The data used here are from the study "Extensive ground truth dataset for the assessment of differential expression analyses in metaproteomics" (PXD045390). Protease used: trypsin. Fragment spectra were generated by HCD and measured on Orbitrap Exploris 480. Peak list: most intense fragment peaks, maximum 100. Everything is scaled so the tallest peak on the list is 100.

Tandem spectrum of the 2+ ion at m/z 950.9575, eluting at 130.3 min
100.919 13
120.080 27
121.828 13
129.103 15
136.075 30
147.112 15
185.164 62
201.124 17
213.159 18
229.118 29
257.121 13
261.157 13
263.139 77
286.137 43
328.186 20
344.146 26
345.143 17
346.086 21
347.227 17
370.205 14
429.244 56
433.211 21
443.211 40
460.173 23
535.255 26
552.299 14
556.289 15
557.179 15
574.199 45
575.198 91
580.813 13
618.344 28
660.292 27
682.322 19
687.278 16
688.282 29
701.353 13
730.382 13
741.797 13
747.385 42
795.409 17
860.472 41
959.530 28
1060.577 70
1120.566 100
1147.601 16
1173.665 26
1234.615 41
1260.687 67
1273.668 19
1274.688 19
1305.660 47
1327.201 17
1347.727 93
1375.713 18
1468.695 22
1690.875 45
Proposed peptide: GDLFYANPLDLFDLC(+57.02)K
Est. probability: 0.99
Alternative assignments: none in contention
Mass error: -3.8 ppm | Share of listed intensity explained: 25% | Bond coverage: 9 of 15 | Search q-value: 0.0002 | Observed mass: 1899.900 Da
Peak annotations: 1120.57 [y9+] | 1305.66 [y11+] | 286.14 [b3+] | 1234.62 [y10+] | 136.08 [Y immonium] | 120.08 [F immonium] | 535.26 [y4+] | 1468.70 [y12+] | 433.21 [b4+] | 682.32 [y5+] | 795.41 [y6+] | 129.10 [y1-H2O+] | 147.11 [y1+] | 701.35 [internal PLDLFD]